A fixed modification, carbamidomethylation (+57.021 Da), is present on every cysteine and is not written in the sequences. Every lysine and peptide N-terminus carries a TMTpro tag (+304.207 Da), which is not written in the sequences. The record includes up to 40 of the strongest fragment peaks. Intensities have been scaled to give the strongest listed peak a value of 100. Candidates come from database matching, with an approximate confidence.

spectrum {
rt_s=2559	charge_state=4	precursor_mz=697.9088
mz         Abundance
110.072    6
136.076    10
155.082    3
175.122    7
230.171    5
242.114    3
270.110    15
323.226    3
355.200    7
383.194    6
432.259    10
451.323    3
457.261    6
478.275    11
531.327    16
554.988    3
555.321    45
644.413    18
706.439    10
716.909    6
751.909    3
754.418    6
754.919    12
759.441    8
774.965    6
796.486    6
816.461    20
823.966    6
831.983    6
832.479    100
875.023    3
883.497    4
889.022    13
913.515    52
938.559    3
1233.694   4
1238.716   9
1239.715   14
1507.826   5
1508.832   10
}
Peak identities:
ion	m/z
y_1	175.122
y_4	432.259
y_5	531.327
y_6	644.413
y_7	759.441
y_8	816.461
y_9	913.515
y_9++	457.261
b_8++	774.965
b_9++	832.479
b_9+++	555.321
b_10++	889.022
b_11++	938.559
b_9-NH3++	823.966
internal PG	155.082
internal PGD	270.110
internal PVAS	355.200
internal PGDI	383.194
Peptide: KWRPVASDDIVPGDIVSIGR (0.99)
Molecular formula: C113[13C]14H208N30[15N]4O35; Calculated mass: 2787.5892 Da; Protein: Endoplasmic reticulum transmembrane helix translocase (Atp13a1, Q9EPE9); Protein positions: 305-324

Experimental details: The sample was prepared from Mus musculus. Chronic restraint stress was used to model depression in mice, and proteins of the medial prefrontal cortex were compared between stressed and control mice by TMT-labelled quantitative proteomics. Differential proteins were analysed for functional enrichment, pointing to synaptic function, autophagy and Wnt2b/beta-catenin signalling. Sample conditions: material: medial prefrontal cortex. The digesting enzyme was trypsin. The instrument in this experiment was Orbitrap Fusion Lumos.